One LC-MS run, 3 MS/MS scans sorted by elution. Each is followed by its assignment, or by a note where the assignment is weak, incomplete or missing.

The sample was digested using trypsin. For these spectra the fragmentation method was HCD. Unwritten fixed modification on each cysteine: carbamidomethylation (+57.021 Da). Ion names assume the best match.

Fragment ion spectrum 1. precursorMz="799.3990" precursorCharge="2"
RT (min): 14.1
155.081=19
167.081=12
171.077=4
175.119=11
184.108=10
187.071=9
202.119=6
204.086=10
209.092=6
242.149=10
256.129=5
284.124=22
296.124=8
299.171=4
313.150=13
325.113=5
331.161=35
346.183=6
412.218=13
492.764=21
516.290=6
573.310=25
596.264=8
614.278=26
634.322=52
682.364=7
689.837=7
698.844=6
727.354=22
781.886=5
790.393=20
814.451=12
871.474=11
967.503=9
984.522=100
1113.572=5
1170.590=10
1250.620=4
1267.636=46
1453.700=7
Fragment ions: no ion series assigned
Leading candidate: unassigned
Precursor neutral mass: 1596.783 Da

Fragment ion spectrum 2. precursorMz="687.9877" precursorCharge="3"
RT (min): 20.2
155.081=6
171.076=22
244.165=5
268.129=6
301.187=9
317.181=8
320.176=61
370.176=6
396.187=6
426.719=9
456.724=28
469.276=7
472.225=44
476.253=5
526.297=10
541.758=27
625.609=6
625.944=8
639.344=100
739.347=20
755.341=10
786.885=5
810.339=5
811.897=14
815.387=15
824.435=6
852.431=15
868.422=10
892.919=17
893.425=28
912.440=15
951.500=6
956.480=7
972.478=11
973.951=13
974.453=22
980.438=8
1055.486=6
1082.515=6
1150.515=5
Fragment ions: {"317.18": "y3", "456.72": "y10++", "541.76": "y12++", "815.39": "y9", "912.44": "y10", "980.44": "b11", "1082.52": "y12", "1150.52": "b13"}
Leading candidate: GLP(ox)GPP(ox)GSNGNP(ox)GPP(ox)GPSGSP(ox)GK, outside chance, 30%
Precursor neutral mass: 2060.941 Da

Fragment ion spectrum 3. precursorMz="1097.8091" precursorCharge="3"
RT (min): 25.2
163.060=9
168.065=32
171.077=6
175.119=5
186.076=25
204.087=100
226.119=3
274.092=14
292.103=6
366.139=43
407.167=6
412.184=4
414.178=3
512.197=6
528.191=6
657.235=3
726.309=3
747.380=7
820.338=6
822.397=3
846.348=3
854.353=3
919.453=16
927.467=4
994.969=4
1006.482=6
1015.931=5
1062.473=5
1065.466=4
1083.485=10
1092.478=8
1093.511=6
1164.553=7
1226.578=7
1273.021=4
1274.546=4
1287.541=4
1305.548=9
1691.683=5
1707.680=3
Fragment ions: {"171.08": "b2", "175.12": "y1", "747.38": "b8", "846.35": "y15++", "1083.49": "y10", "1273.02": "y24++", "1691.68": "y15"}
Leading candidate: GP(ox)P(ox)GHLGVP(ox)GP(ox)QGP(ox)SGQP(ox)GYCDPSSCSAYGVR, uncertain, 40%
Precursor neutral mass: 3290.405 Da